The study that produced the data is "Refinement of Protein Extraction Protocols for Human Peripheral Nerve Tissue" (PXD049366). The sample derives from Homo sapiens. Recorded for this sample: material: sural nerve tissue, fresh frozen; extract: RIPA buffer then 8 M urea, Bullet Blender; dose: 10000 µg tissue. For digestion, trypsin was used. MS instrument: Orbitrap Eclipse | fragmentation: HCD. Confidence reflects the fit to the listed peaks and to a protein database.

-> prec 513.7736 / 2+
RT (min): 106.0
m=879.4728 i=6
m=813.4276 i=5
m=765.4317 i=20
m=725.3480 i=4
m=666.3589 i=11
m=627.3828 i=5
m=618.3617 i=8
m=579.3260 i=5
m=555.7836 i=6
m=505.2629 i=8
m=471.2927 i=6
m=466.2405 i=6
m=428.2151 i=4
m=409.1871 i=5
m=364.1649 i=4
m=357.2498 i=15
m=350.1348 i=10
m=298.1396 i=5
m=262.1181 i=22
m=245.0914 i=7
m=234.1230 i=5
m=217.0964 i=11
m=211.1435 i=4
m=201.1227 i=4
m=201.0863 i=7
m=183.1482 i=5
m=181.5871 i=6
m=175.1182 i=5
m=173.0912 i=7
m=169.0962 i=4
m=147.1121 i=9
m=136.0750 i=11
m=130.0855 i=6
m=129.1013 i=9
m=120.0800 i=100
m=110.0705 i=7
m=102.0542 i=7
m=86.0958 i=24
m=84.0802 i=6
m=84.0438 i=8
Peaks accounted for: immonium K-NH3 (84.0802), immonium L/I (86.0958), immonium F (120.0800), y1-H2O (129.1013), y1-NH3 (130.0855), y1 (147.1121), internal PL-CO (183.1482), internal PL (211.1435), a2 (234.1230), b2-NH3 (245.0914), b2 (262.1181), y3 (357.2498), b3 (409.1871), y4 (471.2927), p-NH3++ (505.2629), y5 (618.3617), y6 (765.4317), y7 (879.4728)
Rank 1: FNFFNPLK
ID confidence: 99%
Molecular formula: C52H71N11O11
Precursor mass error: -0.8 ppm
Bonds covered: 6 of 7
Protein match: Nucleosome assembly protein 1-like 4 (NAP1L4, Q99733)
Protein's organism: Homo sapiens
Precursor neutral mass: 1025.533 Da
Order not shown by the fragments: P6-L7